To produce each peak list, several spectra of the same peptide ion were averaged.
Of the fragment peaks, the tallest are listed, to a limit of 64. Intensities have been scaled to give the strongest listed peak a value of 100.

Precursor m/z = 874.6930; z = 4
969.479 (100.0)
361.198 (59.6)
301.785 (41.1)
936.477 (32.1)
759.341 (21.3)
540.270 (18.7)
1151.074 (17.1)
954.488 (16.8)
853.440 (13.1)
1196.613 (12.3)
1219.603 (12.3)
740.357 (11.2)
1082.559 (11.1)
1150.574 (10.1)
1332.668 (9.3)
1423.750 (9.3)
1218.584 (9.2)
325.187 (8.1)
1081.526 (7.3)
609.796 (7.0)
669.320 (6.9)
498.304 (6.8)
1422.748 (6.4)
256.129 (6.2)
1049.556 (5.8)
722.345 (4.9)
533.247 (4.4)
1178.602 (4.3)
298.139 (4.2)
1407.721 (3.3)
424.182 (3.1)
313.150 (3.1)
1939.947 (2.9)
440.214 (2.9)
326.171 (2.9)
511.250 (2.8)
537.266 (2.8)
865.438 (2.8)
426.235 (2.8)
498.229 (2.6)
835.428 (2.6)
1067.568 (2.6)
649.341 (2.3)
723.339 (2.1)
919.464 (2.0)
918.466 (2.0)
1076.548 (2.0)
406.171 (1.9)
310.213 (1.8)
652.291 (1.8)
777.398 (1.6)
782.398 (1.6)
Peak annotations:
361.198 y2+ +WR
533.247 y4+ +GD
759.341 y6+ +PE
969.479 y8+ +PL
1082.559 y9+ +I
1150.574 y22++
919.464 y26+++
298.139 b3+ +APE
511.250 b5+ +VN
669.320 b7+ +GT
740.357 b8+ +A
853.440 b9+ +L
954.488 b10+ +T
1067.568 b11+ +I
1196.613 b12+ +E
652.291 b7-NH3+
722.345 b8-H2O+
835.428 b9-H2O+
936.477 b10-H2O+
1049.556 b11-H2O+
1178.602 b12-H2O+
1332.668 b14-H2O+
256.129 internal-PGT
313.150 internal-PGTG
326.171 internal-PEV
426.235 internal-PGTGL
440.214 internal-PEVN
723.339 b8-H2O+ iso1
1151.074 y22++ iso1
Match: APEVNGTALTIEPGTGLEQGGQGVHIPLPEGDWR (0.90)
Modifications: none
Calculated monoisotopic mass: 3494.7430 Da
Matched intensity: 71%
Backbone bonds with an ion: 13 of 33
Source protein: Inner membrane protein CreD (creD, P08369)
Taxon: Escherichia coli
Residues whose order the peaks leave open: A1-E3, V4-N5, G6-T7, P13-H25, P27-L28, P29-E30, G31-D32, W33-R34

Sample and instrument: This sample is of Escherichia coli origin. The technique used to fragment the peptides was HCD.